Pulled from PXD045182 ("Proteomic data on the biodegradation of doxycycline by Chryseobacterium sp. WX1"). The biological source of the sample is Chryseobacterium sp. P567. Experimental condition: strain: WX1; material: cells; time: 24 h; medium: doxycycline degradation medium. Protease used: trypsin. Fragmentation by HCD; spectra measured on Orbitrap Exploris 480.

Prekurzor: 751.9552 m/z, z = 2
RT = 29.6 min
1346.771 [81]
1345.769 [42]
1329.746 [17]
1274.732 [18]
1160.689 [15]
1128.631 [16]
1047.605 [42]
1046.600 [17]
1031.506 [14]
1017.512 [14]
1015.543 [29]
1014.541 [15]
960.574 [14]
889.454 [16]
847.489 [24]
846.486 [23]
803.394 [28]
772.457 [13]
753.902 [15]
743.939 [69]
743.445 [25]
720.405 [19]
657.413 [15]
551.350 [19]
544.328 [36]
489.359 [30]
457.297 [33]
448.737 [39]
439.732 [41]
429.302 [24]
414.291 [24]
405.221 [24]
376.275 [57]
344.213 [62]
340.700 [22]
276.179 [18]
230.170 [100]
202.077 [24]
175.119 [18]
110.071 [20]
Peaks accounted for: 376.275: y1+ +K(tmt); 489.359: y2+ +L; 846.486: y5+ +NNE; 1046.600: y7+ +SI; 344.213: b1+ +(tmt)-N; 457.297: b2+ +I; 544.328: b3+ +S; 657.413: b4+ +I; 1014.541: b7+ +NNE; 429.302: a2+; 230.170: intact tag; 847.489: y5+ 13C
Matches:
  (tmt)-NISINNELK(tmt)	0.90
Mods: a TMT 6/10/11-plex tag on the N-terminus and a TMT 6/10/11-plex tag on K9; Explained intensity: 37%; Cleavages seen: 6 of 8; Measured neutral mass: 1501.896 Da